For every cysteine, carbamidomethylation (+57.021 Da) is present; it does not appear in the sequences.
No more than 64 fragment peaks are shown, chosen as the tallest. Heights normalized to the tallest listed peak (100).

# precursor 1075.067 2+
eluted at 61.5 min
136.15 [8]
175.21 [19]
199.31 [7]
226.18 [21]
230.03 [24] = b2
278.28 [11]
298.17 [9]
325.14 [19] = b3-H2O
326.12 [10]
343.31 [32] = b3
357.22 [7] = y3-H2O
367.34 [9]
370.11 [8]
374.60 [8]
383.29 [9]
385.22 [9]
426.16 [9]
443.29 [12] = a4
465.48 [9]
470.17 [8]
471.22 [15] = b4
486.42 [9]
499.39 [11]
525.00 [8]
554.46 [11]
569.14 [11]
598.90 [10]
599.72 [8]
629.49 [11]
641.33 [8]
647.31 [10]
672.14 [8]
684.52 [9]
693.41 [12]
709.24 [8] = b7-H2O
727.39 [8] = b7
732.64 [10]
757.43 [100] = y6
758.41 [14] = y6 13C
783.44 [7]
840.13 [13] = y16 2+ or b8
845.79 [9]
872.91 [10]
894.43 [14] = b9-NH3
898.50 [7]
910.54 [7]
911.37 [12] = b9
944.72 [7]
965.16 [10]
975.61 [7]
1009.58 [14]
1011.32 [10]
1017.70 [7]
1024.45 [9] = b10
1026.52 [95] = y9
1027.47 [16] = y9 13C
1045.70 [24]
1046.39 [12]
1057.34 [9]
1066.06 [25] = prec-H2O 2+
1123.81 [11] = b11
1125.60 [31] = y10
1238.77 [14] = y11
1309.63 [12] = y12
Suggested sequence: NDLQGAQLAIVPGDPERVEK
ID confidence: 99%
Chemical formula: C92H153N27O32
Calculated monoisotopic mass: 2148.1175 Da
Cleavages seen: 9 of 19
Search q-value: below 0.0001
Measured neutral mass: 2148.119 Da
Order not shown by the fragments: N1-D2, G5-Q7, P12-D14, P15-K20

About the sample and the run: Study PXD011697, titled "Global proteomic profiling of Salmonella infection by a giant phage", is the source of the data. organism=Salmonella phage SPN3US. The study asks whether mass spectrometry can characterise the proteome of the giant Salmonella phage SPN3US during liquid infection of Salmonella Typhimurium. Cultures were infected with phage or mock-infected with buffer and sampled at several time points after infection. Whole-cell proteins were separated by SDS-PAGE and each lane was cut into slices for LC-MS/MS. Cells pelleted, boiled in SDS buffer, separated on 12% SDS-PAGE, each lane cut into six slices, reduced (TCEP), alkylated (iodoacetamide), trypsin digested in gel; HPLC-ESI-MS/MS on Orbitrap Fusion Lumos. Proteins were digested with trypsin. For these measurements the instrument was Orbitrap Fusion Lumos. MS2 resolution: low (0.5 m/z tolerance).